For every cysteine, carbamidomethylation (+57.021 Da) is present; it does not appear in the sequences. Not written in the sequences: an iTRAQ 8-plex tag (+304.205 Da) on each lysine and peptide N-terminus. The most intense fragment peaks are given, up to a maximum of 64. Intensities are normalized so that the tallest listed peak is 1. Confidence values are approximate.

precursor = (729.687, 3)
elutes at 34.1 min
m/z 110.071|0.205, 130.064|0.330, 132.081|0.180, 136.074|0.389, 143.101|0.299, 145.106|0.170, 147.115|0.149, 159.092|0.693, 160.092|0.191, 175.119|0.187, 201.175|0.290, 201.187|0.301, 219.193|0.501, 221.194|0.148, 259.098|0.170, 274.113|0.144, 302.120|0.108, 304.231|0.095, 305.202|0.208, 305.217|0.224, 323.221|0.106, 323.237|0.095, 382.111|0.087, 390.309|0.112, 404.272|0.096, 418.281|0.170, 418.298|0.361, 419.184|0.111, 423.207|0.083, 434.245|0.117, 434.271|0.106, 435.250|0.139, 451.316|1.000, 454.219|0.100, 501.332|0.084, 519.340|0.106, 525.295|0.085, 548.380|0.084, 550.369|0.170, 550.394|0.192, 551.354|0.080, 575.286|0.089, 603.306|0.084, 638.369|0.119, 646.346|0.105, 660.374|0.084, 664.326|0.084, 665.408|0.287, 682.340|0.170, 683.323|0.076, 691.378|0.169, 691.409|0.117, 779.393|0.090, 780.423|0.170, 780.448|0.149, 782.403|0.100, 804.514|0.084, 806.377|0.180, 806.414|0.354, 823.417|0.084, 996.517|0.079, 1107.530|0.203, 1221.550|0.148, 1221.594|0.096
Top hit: ITGDDWDNWDDVK
Assignment confidence: 0.99
Chemical formula: C83[13C]14H143N23[15N]2O32; Intensity explained: 36%; Backbone bonds with an ion: 10 of 12; Taxon: Arachis hypogaea; Measured neutral mass: 2186.039 Da
Annotated peaks:
451.316,y1 +K
550.394,y2 +V
665.408,y3 +D
780.448,y4 +D
806.377,y10(2+)
418.298,b1 +I
519.340,b2 +T
806.414,b5 +GDD
1107.530,b7 +WD
1221.550,b8 +N
682.340,y8-18(2+)
501.332,b2-18
390.309,a1
548.380,a3
159.092,W immonium

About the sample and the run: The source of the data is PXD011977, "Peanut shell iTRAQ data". The biological source of the sample is Arachis hypogaea. Recorded for this sample: run type: fraction series; material: shell; extract: high-pH reversed-phase peptide fraction; itraq channels: mixed treatment conditions. The peptides come from proteins digested with trypsin. The peptides were measured on TripleTOF 5600.